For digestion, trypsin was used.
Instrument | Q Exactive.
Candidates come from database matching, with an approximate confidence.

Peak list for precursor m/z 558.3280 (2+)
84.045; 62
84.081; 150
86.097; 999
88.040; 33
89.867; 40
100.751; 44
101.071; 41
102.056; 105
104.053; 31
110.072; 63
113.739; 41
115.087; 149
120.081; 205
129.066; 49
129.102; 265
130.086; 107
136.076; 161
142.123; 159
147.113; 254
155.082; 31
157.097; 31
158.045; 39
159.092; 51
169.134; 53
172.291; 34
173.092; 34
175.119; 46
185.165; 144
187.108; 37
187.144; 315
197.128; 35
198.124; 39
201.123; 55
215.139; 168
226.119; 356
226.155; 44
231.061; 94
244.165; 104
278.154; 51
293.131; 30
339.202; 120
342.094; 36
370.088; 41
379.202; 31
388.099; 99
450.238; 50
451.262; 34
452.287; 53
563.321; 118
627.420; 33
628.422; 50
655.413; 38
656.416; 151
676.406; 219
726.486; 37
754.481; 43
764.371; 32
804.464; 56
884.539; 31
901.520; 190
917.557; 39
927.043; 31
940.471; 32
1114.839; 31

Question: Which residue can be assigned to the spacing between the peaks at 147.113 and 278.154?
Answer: A residue mass of 131.040, that of methionine (M), matches the observed gap of 131.041.

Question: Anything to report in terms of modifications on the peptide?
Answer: None.

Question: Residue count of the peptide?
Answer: Peptide length = 10 residues.

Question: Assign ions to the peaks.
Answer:
immonium L/I: 86.097
internal PQ: 226.119
a2: 187.144
y1-H2O: 129.102
y1: 147.113
y6: 676.406
y8: 901.520
b2: 215.139
immonium K-NH3: 84.081
internal PQI: 339.202
y5: 563.321
y1-NH3: 130.086
immonium Q-NH3: 84.045
y7: 804.464
internal PQIL: 452.287
y2: 278.154
y4: 450.238
immonium Q: 101.071
internal PQ-CO: 198.124
b2-H2O: 197.128
internal AT: 173.092
y8++: 451.262
immonium M: 104.053
internal AT-H2O: 155.082
y3: 379.202

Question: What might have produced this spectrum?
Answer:
1. LTPQILATMK	99%